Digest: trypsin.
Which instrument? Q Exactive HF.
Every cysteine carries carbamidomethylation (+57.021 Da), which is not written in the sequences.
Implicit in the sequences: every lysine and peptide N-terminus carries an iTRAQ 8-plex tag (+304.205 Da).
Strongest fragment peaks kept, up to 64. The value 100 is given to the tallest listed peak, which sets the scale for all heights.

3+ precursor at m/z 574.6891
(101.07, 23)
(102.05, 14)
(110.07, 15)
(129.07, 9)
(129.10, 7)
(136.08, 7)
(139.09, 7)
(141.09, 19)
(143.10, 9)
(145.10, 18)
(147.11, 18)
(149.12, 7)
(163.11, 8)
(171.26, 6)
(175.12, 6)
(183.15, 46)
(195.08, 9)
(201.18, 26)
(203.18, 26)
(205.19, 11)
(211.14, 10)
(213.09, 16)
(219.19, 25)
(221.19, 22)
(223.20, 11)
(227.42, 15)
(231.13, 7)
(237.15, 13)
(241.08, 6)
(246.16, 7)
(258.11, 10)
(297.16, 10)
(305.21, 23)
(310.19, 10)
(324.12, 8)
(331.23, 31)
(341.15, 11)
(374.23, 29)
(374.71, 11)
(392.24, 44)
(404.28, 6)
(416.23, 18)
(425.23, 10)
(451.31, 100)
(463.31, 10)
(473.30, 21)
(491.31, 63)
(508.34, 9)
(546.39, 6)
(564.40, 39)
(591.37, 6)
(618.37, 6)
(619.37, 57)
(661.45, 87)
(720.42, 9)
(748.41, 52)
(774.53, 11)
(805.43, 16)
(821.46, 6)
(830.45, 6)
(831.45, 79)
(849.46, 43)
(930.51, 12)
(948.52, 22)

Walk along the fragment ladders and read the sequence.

The 3+ precursor ion, m/z 574.6891, has neutral mass 1721.045 Da.

Here is the y series, read from the C-terminus and starting from water plus a proton (19.018):
y1 451.31: +432.29 = K(+304.21)
y2 564.40: +113.09 = L/I
y3 661.45: +97.05 = P
y4 774.53: +113.08 = L/I
The gap from the last y ion to the whole peptide (MH+) is 947.52, which corresponds to a gap (residues unknown)

b series, read from the N-terminus, beginning at a proton (1.007):
b1 392.24: +391.23 = S with the terminal +304.21
b2 491.31: +99.07 = V
b3 619.37: +128.06 = Q
b4 748.41: +129.04 = E
b5 849.46: +101.05 = T
b6 948.52: +99.06 = V

This spectrum was matched to SVQETVLPIK, which has a computed mass of 1721.055 Da. The mass differences alone cannot distinguish L from I.

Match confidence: confident
Marked peaks: 451.31 (y1); 564.40 (y2); 661.45 (y3); 331.23 (y3++); 774.53 (y4); 392.24 (b1); 491.31 (b2); 619.37 (b3); 748.41 (b4); 849.46 (b5); 948.52 (b6); 546.39 (y2-H2O); 473.30 (b2-H2O); 831.45 (b5-H2O); 930.51 (b6-H2O); 463.31 (a2); 591.37 (a3); 720.42 (a4); 821.46 (a5); 183.15 (internal-LP-CO); 211.14 (internal-LP); 101.07 (Q immonium); 102.05 (E immonium); 305.21 (intact tag)